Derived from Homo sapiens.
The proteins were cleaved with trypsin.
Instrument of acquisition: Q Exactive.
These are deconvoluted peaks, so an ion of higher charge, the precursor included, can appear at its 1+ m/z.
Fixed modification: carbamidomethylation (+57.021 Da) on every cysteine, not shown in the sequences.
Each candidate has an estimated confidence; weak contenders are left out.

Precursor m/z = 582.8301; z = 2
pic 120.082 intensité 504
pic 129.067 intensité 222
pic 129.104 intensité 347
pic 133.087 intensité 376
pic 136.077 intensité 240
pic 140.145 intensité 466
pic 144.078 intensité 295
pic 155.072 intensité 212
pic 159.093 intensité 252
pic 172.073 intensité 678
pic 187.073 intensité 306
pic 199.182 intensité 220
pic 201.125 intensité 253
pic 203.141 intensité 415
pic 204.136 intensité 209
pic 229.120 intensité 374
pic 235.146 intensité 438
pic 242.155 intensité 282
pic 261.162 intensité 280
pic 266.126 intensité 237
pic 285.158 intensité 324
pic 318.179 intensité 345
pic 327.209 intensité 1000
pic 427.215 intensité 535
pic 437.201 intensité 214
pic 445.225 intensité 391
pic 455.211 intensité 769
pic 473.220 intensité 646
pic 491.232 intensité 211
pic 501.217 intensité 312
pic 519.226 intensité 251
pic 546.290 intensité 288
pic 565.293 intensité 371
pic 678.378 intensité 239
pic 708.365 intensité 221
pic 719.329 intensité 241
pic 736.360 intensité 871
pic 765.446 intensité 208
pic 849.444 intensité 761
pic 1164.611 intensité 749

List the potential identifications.
- NGLWGHALLLA, 99%

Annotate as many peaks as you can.
  203.141 y2
  172.073 b2
  285.158 b3
  736.360 b7
  849.444 b8
  719.329 b7-NH3
  144.078 a2
  708.365 a7
  266.126 GHA internal
  159.093 immonium W

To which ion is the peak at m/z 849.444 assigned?
m/z 849.444: b8, the first 8 residues (NGLWGHAL), charge 1+.

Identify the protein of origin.
Protein transport protein Sec16A (SEC16A, O15027), residues 1640 to 1650.

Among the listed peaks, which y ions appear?
y2.

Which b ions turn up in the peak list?
b2, b3, b7 and b8.